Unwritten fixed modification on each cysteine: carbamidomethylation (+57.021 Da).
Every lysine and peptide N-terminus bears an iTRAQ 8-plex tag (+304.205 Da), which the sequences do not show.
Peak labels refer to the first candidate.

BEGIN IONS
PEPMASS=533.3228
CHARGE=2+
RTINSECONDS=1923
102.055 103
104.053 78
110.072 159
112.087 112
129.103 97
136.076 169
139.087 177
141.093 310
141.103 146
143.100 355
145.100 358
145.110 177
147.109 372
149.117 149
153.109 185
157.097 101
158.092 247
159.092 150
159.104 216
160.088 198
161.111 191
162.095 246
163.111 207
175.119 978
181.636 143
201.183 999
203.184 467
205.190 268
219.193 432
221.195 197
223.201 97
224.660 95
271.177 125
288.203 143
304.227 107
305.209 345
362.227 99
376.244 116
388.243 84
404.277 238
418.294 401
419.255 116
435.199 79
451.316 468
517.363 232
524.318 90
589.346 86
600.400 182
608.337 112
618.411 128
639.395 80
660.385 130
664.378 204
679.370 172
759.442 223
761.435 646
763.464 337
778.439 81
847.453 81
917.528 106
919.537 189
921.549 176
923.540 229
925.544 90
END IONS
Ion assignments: 175.119 (y1); 158.092 (y1-NH3); 679.370 (b4); 288.203 (y2); 660.385 (y6); 271.177 (y2-NH3); 112.087 (Imm-R-NH3); 608.337 (b3); 524.318 (precursor-H2O²⁺); 589.346 (y5); 778.439 (b5); 104.053 (Imm-M)
Leading candidate: TAMAVLR
Match confidence: 0.99
Other possibilities: none
Monoisotopic mass: 1064.6319 Da
Bond coverage: 6 of 6
Protein: Heme oxygenase 2 (HMOX2, P30519)
Protein positions: 286-292
Protein's organism: Homo sapiens
Neutral mass: 1064.631 Da

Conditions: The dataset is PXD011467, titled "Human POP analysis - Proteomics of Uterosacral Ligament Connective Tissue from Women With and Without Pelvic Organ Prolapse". Source species: Homo sapiens. The sample: material: uterosacral ligament connective tissue. Enzyme: trypsin. Which instrument? Q Exactive.